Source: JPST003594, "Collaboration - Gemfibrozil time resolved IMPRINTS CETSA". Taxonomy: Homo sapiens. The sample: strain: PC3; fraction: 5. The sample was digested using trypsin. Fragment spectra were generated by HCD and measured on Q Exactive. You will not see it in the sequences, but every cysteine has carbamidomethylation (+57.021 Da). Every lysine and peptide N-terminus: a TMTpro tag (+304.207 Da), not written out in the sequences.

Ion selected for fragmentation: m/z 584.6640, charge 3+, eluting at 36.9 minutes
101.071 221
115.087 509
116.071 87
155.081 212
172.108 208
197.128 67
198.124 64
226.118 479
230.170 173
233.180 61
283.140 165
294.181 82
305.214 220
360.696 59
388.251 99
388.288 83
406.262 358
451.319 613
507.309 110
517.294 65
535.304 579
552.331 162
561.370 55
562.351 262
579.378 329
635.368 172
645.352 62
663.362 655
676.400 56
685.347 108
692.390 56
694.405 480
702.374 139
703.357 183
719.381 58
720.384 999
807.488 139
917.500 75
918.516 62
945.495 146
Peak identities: 720.384 (b4), 663.362 (b3), 451.319 (y1), 535.304 (b2), 694.405 (y3), 226.118 (internal-PQ), 406.262 (b1), 579.378 (y2), 562.351 (y2-NH3), 101.071 (imm(Q)), 305.214 (tag ion), 155.081 (internal-GP), 703.357 (b4-NH3), 635.368 (a3), 283.140 (internal-QGP), 945.495 (b6), 702.374 (b4-H2O), 807.488 (y4), 507.309 (a2), 917.500 (a6), 517.294 (b2-H2O), 198.124 (internal-PQ-CO), 645.352 (b3-H2O), 918.516 (y5-NH3), 692.390 (a4), 676.400 (y3-H2O), 561.370 (y2-H2O)
First choice: TEQGPQIDQK - 99%
Modified residues: only the fixed ones | Mass error: -0.5 ppm | Matched intensity: 80% | Bonds covered: 8 of 9 | Source protein: Retinaldehyde dehydrogenase 3 (ALDH1A3, P47895) | Stretches of unproven order: P5-Q6